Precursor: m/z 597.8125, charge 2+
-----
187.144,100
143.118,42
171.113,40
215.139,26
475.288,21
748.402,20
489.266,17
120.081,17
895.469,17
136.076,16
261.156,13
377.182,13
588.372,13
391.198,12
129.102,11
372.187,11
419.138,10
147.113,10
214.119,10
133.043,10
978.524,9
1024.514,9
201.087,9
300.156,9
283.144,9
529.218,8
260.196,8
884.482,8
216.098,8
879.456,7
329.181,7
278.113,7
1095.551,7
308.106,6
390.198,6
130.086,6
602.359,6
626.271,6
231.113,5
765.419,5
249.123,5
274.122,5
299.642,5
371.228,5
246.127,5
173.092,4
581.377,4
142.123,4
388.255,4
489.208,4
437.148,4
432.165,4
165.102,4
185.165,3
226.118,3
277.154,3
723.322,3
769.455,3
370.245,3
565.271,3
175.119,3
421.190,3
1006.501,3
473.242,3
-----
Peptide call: VAEFC[+57.0215]LSQIK
Estimated probability: 99%
Modifications: carbamidomethylation on C5 | Elemental formula: C53H87N13O16S | Mass error: -0.8 ppm | Matched intensity: 42% | Cleavages seen: 9 of 9 | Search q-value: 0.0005 | Order not fixed by the main ion series: none
Peak annotations: 120.081 -> Imm-F | 129.102 -> y1-H2O | 130.086 -> y1-NH3 | 133.043 -> Imm-C(cam) | 143.118 -> a2 | 147.113 -> y1 | 171.113 -> b2 | 260.196 -> y2 | 300.156 -> b3 | 329.181 -> internal LSQ | 370.245 -> y3-H2O | 371.228 -> y3-NH3 | 388.255 -> y3 | 419.138 -> internal EFC[+57.0215]-H2O | 421.190 -> internal FC[+57.0215]L | 437.148 -> internal EFC[+57.0215] | 475.288 -> y4 | 588.372 -> y5 | 748.402 -> y6 | 895.469 -> y7 | 1006.501 -> y8-H2O | 1024.514 -> y8 | 1095.551 -> y9

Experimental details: The study's record names Spodoptera frugiperda and Trichoplusia ni. Conditions of this sample: strain: Sf21; material: cells; extract: tryptic peptides, high pH reversed-phase prefractionated; method: MaxQuant Andromeda peak list, HCD FTMS. The digestion used trypsin. Fragment peaks have been charge-reduced to 1+ wherever their charge could be determined.